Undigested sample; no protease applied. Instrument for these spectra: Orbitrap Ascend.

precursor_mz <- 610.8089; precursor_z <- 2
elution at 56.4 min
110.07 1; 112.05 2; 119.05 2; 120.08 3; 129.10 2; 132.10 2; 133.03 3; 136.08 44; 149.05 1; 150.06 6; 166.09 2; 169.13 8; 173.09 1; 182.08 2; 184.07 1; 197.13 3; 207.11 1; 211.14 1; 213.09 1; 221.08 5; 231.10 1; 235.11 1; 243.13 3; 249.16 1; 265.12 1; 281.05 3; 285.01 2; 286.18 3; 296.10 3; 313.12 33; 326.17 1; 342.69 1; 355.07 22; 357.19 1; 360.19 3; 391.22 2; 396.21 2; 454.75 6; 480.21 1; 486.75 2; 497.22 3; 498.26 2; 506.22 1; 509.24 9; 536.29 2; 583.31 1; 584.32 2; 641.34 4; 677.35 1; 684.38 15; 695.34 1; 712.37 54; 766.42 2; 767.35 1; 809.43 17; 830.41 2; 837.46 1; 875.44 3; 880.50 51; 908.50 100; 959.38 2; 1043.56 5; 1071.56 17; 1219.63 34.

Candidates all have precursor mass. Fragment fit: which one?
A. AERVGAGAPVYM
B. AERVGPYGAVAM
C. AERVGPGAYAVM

A, AERVGAGAPVYM.

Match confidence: 0.99
Ions assigned: 150.06 is y1 +M | 313.12 is y2 +Y | 509.24 is y4 +PV | 357.19 is b3 +AER | 584.32 is b6 +VGA | 641.34 is b7 +G | 712.37 is b8 +A | 809.43 is b9 +P | 908.50 is b10 +V | 454.75 is b10^2+ | 1071.56 is b11 +Y | 536.29 is b11^2+ | 695.34 is b8-17 | 396.21 is b9-18^2+ | 173.09 is a2 | 684.38 is a8 | 880.50 is a10 | 1043.56 is a11 | 169.13 is PV-28 internal | 197.13 is PV internal | 360.19 is PVY internal | 136.08 is immonium Y